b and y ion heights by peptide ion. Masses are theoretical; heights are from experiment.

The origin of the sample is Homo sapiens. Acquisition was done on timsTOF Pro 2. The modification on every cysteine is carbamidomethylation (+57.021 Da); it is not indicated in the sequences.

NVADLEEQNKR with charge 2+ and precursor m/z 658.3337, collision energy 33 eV
214.119	30 b(2)
285.156	26 b(3)
400.183	42 b(4)
417.257	31 y(3)
513.267	36 b(5)
545.315	41 y(4)
642.309	37 b(6)
674.358	43 y(5)
771.352	5 b(7)
803.401	60 y(6)
916.485	29 y(7)
1031.512	36 y(8)
1102.549	100 y(9)

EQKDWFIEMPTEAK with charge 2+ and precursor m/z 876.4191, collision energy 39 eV
258.108	72 b(2)
386.203	57 b(3)
448.240	27 y(4)
501.230	67 b(4)
545.293	100 y(5)
676.333	82 y(6)
687.310	36 b(5)
805.376	55 y(7)
834.378	73 b(6)
918.460	48 y(8)
947.462	10 b(7)
1065.529	36 y(9)
1076.505	79 b(8)
1207.545	26 b(9)
1251.608	40 y(10)
1366.635	53 y(11)
1494.730	33 y(12)
1534.688	25 b(12)

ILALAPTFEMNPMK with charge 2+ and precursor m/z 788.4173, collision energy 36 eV
227.175	13 b(2)
298.213	57 b(3)
375.206	14 y(3)
411.297	28 b(4)
482.334	52 b(5)
489.249	7 y(4)
579.386	6 b(6)
620.289	12 y(5)
680.434	5 b(7)
749.332	4 y(6)
827.503	10 b(8)
896.400	4 y(7)
956.545	1 b(9)
997.448	15 y(8)
1094.501	100 y(9)
1165.538	40 y(10)
1201.629	5 b(11)
1278.622	10 y(11)
1298.681	6 b(12)
1349.659	13 y(12)
1462.743	1 y(13)

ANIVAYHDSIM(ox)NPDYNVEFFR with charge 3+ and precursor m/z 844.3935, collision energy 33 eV
299.171	52 b(3)
593.780	59 y(9)++
598.298	28 y(4)
616.292	69 b(11)++
673.314	61 b(12)++
724.319	61 y(11)++
769.399	72 b(7)
779.354	34 b(14)++
811.410	100 y(6)
860.885	99 b(15)++
917.907	65 b(16)++
974.473	75 y(7)
1067.470	64 y(17)++
1084.542	13 b(10)
1117.005	56 y(18)++
1186.553	33 y(9)
1300.596	20 y(10)
1345.620	22 b(12)
1442.673	40 b(13)

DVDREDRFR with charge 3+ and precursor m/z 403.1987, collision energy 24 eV
239.648	39 y(3)++
297.161	98 y(4)++
322.187	70 y(2)
361.683	85 y(5)++
443.704	100 b(7)++
486.231	25 b(4)
497.247	90 y(7)++
517.239	84 b(8)++
615.273	74 b(5)
730.300	59 b(6)

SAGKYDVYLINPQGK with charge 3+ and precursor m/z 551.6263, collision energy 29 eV
332.193	29 y(3)
344.193	27 b(4)
361.179	19 b(7)++
429.246	89 y(4)
442.711	22 b(8)++
466.764	28 y(8)++
499.253	23 b(9)++
507.256	31 b(5)
543.289	89 y(5)
622.283	44 b(6)
656.373	65 y(6)
661.343	28 b(12)++
721.352	100 b(7)
725.372	11 b(13)++
747.901	22 y(13)++
769.457	56 y(7)
783.420	16 y(14)++
884.415	52 b(8)
932.520	28 y(8)
997.499	49 b(9)
1031.588	8 y(9)
1110.583	22 b(10)
1146.615	7 y(10)
1224.626	8 b(11)

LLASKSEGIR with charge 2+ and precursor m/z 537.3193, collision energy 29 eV
227.175	9 b(2)
298.213	4 b(3)
345.224	8 y(3)
385.245	7 b(4)
474.267	4 y(4)
689.394	11 y(6)
776.426	31 y(7)
786.436	2 b(8)
847.463	100 y(8)
960.547	6 y(9)

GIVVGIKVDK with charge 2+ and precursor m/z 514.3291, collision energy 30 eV
262.140	9 y(2)
270.181	18 b(3)
361.208	11 y(3)
369.250	5 b(4)
426.271	8 b(5)
489.303	14 y(4)
539.355	3 b(6)
602.387	7 y(5)
659.409	100 y(6)
758.477	53 y(7)
766.519	6 b(8)
857.545	31 y(8)
881.545	6 b(9)

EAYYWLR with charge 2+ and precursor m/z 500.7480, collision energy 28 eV
288.203	23 y(2)
364.150	18 b(3)
474.282	100 y(3)
527.214	2 b(4)
637.346	47 y(4)
800.409	52 y(5)
871.446	9 y(6)

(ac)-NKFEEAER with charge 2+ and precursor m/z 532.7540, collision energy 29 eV
304.162	25 y(2)
375.199	60 y(3)
504.241	26 y(4)
633.284	16 y(5)
761.346	100 b(6)
780.352	37 y(6)
890.389	25 b(7)
908.447	15 y(7)

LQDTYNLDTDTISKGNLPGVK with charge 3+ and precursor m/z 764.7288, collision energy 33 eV
242.150	17 b(2)
357.177	18 b(3)
400.255	26 y(4)
450.269	20 y(9)++
458.225	38 b(4)
557.335	21 y(11)++
614.848	14 y(12)++
621.288	18 b(5)
665.372	12 y(13)++
684.404	8 y(7)
722.886	26 y(14)++
779.428	29 y(15)++
812.499	6 y(8)
836.449	50 y(16)++
848.415	10 b(7)
890.423	12 b(16)++
899.531	13 y(9)
917.981	15 y(17)++
963.442	7 b(8)
968.505	49 y(18)++
1012.615	7 y(10)
1024.003	9 b(19)++
1026.018	100 y(19)++
1090.047	21 y(20)++
1113.663	6 y(11)
1228.690	11 y(12)
1329.737	5 y(13)
1444.764	5 y(14)

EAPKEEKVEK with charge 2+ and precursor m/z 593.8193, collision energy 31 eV
201.087	19 b(2)
276.155	94 y(2)
375.224	47 y(3)
555.277	81 b(5)
632.361	40 y(5)
684.320	57 b(6)
761.404	21 y(6)
812.415	19 b(7)
889.499	94 y(7)
911.483	98 b(8)
986.552	100 y(8)
1040.526	60 b(9)

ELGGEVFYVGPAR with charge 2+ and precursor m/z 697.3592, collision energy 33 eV
243.134	42 b(2)
300.155	34 b(3)
343.209	12 y(3)
357.177	23 b(4)
400.230	74 y(4)
486.219	32 b(5)
499.299	82 y(5)
585.288	31 b(6)
662.362	80 y(6)
732.356	35 b(7)
809.430	69 y(7)
895.420	15 b(8)
908.499	100 y(8)
994.488	15 b(9)
1037.542	31 y(9)
1094.563	26 y(10)
1148.562	11 b(11)
1151.584	22 y(11)
1264.668	33 y(12)